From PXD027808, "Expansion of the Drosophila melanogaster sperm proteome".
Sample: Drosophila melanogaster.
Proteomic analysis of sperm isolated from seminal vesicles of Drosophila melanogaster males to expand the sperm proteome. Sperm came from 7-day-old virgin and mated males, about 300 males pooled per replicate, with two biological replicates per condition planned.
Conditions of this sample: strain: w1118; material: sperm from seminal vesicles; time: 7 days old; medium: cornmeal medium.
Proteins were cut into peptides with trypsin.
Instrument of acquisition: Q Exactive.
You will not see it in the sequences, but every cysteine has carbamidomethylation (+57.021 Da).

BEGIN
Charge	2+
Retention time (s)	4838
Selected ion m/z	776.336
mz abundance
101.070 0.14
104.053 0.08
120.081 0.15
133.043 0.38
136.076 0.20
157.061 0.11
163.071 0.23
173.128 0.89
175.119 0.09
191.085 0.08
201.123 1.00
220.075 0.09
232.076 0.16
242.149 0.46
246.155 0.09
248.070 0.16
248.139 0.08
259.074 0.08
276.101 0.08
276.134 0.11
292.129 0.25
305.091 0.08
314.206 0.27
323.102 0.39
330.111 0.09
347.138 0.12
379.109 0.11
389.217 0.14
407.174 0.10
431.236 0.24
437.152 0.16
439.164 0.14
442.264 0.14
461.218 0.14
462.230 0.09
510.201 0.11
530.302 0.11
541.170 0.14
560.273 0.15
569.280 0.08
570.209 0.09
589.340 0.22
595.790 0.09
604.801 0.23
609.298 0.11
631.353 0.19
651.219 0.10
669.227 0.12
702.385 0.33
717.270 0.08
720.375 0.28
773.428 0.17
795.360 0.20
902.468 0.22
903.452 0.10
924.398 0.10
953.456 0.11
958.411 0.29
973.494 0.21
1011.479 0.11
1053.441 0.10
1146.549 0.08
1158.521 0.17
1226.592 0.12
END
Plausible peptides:
- TVIQFMYQM[+15.9949]ACSG [very high, 99%]
Modified residues: oxidation on M9
Chemical formula: C66H102N16O21S3
Calculated monoisotopic mass: 1550.6568 Da
Explained intensity: 50%
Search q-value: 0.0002
Protein: Cytosol aminopeptidase (loopin-1, Q7K2S9)
Residues: 514-526
Protein's organism: Drosophila melanogaster
Observed mass: 1550.657 Da
Interpreted peaks: Q immonium at 101.070, M immonium at 104.053, F immonium at 120.081, C(cam) immonium at 133.043, Y immonium at 136.076, y2 at 163.071, a2 at 173.128, b2 at 201.123, y3-H2O at 305.091, b3 at 314.206, y3 at 323.102, int. QM[+15.9949]A at 347.138, int. M[+15.9949]AC at 379.109, int. IQF at 389.217, int. QFM at 407.174, int. YQM[+15.9949] at 439.164, b4 at 442.264, int. YQM[+15.9949]A at 510.201, y5 at 541.170, b5 at 589.340, y6-H2O at 651.219, y6 at 669.227, b6 at 720.375, b8 at 1011.479, b9 at 1158.521